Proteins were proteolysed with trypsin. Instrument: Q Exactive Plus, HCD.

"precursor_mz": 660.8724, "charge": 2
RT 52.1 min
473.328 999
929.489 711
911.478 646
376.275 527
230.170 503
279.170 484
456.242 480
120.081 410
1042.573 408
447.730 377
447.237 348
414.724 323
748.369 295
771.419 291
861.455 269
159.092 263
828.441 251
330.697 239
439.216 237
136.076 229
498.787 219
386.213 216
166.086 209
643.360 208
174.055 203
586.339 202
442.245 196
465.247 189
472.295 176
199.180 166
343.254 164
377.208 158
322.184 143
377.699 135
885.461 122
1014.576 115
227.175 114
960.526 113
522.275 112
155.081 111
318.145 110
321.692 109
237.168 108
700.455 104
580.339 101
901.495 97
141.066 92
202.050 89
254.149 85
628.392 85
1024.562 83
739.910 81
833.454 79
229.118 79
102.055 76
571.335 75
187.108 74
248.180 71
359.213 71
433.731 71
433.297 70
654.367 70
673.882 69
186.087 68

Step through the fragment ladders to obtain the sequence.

The precursor m/z of 660.8724 at charge 2+ translates to a neutral mass of 1319.730 Da.

b ions read from the N-terminal end; the starting point is a proton (1.007):
b1 343.254: +342.247 = L/I with the terminal +229.16
b2 472.295: +129.041 = E
b3 586.339: +114.044 = N
b4 643.360: +57.021 = G
b5 771.419: +128.059 = Q
b6 828.441: +57.022 = G
b7 929.489: +101.048 = T
b8 1042.573: +113.084 = L/I
Beyond the last b ion, up to the whole peptide (MH+, less water): 260.15 = a gap, perhaps F + L/I

Partial sequence: [TMT6plex]-LENGQGTL<gap 260.15>. L stands for leucine or isoleucine, which have the same mass.

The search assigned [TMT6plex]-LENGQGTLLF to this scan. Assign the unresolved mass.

260.15 = LF (calculated 260.152)
Calculated mass 1319.729 Da; observed 1319.730 Da.

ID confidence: very high, 99%
Marked peaks: {"immonium E": 102.06, "immonium F": 120.08, "y1": 166.09, "intact tag": 230.17, "y2": 279.17, "b1": 343.25, "b2": 472.30, "b3": 586.34, "b4": 643.36, "b5": 771.42, "b6": 828.44, "a7": 901.50, "b7-H2O": 911.48, "b7": 929.49, "a8": 1014.58, "b8-H2O": 1024.56, "b8": 1042.57}